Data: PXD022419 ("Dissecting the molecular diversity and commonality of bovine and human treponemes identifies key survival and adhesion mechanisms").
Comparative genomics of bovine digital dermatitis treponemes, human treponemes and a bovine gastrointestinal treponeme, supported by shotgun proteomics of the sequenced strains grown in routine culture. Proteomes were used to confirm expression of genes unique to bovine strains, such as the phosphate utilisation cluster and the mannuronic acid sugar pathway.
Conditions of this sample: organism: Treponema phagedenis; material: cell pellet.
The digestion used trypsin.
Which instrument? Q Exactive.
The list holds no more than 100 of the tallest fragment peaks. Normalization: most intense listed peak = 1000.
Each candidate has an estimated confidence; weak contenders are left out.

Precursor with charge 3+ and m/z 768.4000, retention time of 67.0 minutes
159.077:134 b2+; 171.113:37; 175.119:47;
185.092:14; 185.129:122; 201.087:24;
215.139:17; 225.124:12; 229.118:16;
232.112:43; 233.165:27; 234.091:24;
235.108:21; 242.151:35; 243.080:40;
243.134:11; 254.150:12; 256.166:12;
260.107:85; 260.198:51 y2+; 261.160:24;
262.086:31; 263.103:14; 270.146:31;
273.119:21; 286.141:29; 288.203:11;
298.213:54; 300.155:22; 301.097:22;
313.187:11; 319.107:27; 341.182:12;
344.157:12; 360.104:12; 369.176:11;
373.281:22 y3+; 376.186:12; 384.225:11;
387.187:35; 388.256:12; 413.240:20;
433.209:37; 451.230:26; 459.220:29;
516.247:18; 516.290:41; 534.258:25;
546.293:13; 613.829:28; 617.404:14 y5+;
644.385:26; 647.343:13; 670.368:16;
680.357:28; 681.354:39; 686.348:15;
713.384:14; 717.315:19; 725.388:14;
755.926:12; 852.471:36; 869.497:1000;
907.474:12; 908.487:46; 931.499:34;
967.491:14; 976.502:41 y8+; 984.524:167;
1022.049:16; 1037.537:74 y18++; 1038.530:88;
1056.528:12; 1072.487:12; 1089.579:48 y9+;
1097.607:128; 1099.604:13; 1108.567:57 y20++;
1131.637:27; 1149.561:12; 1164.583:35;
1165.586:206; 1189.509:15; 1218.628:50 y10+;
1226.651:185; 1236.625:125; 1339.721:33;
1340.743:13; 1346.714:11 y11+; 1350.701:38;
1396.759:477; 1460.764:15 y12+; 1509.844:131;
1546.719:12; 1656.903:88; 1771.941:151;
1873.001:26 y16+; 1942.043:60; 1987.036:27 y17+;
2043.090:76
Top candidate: SAASNALDINKELDEDMLIIK
Conf.: 90%
Molecular formula: C98H167N25O36S
Theoretical neutral mass: 2302.1726 Da
Precursor mass error: +2.4 ppm
Matched intensity: 11%
Bonds covered: 13 of 20
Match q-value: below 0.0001
Measured neutral mass: 2302.178 Da
Probable second peptide in the scan: VC[+57.0215]TGLDFLGLEIDPQKNNIR [z=3] - y1+ 175.119, b2+ 260.107, y2+ 288.203, y4+ 516.290, y5+ 644.385, y7+ 869.497, y8+ 984.524, y9+ 1097.607, y10+ 1226.651, y12+ 1396.759, y13+ 1509.844, y14+ 1656.903, y15+ 1771.941, y17+ 1942.043, y18+ 2043.090